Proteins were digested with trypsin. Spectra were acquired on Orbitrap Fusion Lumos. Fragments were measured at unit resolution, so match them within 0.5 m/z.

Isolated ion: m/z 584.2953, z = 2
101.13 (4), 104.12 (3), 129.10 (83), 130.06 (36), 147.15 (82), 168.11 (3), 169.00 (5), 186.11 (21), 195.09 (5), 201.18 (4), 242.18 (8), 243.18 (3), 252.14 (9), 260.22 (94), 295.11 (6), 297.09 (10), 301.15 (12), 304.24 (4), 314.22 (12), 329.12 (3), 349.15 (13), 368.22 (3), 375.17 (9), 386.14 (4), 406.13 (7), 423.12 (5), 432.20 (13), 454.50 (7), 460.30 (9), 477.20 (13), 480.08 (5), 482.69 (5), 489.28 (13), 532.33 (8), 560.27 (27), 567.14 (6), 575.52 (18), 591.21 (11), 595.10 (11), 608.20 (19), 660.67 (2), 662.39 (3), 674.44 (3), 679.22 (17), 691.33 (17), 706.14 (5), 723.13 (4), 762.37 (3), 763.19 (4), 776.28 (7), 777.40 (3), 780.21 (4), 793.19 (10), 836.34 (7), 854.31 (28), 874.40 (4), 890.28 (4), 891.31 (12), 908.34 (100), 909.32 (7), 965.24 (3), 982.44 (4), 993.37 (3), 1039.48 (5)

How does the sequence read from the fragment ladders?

With a charge of 2+, the precursor at m/z 584.2953 amounts to 1166.576 Da as a neutral molecule.

y series (read from the C-terminus; start 19.018, water plus a proton):
y1 147.15: +128.13 = K/Q
y2 260.22: +113.07 = L/I
y3 375.17: +114.95 = D
y4 489.28: +114.11 = N
y5 560.27: +70.99 = A
y6 691.33: +131.06 = M
y7 854.31: +162.98 = Y
y8 982.44: +128.13 = K/Q
y9 1039.48: +57.04 = G
From the last y ion to the whole peptide (MH+): 128.10 = K/Q

b-ion series, N-terminus onward, starting at 1.007 (a proton):
b2 186.11: +185.10 = a gap consistent with A + N, or G + K/Q
b3 314.22: +128.11 = K/Q
b4 477.20: +162.98 = Y
b5 608.20: +131.00 = M
b6 679.22: +71.02 = A
b7 793.19: +113.97 = N
b8 908.34: +115.15 = D
Beyond the last b ion, up to the whole peptide (MH+, less water): 241.23 = a gap consistent with K/Q + L/I

The matched sequence, KGQYMANDLK, has a theoretical mass of 1166.575 Da. These steps cannot tell L from I or K from Q.

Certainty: 99%
Ions assigned: 101.13 = a1; 104.12 = imm. M; 129.10 = y1-H2O; 147.15 = y1; 168.11 = b2-H2O; 169.00 = b2-NH3; 186.11 = b2; 242.18 = y2-H2O; 260.22 = y2; 297.09 = b3-NH3; 314.22 = b3; 375.17 = y3; 460.30 = b4-NH3; 477.20 = b4; 489.28 = y4; 560.27 = y5; 575.52 = precursor-H2O++; 591.21 = b5-NH3; 608.20 = b5; 662.39 = b6-NH3; 679.22 = b6; 691.33 = y6; 776.28 = b7-NH3; 777.40 = b7-NH3 M+1; 793.19 = b7; 836.34 = y7-H2O; 854.31 = y7; 890.28 = b8-H2O; 891.31 = b8-NH3; 908.34 = b8; 909.32 = b8 M+1; 982.44 = y8; 1039.48 = y9